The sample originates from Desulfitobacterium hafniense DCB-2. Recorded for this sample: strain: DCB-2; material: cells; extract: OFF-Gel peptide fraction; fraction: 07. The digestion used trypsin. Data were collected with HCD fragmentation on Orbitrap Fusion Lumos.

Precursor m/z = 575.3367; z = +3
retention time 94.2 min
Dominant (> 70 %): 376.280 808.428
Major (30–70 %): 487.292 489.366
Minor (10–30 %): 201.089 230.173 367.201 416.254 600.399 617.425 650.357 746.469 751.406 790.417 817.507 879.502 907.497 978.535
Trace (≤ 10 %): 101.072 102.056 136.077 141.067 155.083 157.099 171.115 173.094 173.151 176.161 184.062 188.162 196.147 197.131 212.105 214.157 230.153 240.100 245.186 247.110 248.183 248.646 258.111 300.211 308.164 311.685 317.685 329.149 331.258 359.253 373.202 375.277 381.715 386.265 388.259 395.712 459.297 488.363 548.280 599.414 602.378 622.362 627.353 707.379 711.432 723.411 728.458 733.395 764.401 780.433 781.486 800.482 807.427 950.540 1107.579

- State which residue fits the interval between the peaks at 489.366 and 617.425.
  The spacing comes out at 128.059. That corresponds to glutamine (Q), residue mass 128.059.

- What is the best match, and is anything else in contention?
  (tmt)-WAYTGVAEQLK(tmt)
Confidence in the match: very strong, 99%

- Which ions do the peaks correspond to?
  Imm-Q (101.072); Imm-E (102.056); Imm-Y (136.077); internal GV (157.099); internal VA (171.115); internal AE-CO (173.094); internal AE (201.089); tag ion (230.173); internal EQ-H2O (240.100); y2++ (245.186); internal EQ (258.111); internal AEQ (329.149); y1-NH3 (359.253); y1 (376.280); a1 (388.259); b1 (416.254); a2 (459.297); b2 (487.292); y2 (489.366); y3-H2O (599.414); y3-NH3 (600.399); y3 (617.425); a3 (622.362); b3 (650.357); a4 (723.411); y4-H2O (728.458); b4-H2O (733.395); y4 (746.469); b4 (751.406); a5 (780.433); b5-H2O (790.417); y5-NH3 (800.482); b5 (808.428); y5 (817.507); a6 (879.502); b6 (907.497); a7 (950.540); b7 (978.535); b8 (1107.579)

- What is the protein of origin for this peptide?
  Uncharacterized protein (Dhaf_3280, B8G2E8), residues 237 to 247.

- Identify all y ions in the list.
  y1, y2, y3, y4 and y5.

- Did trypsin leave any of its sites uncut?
  The peptide contains none.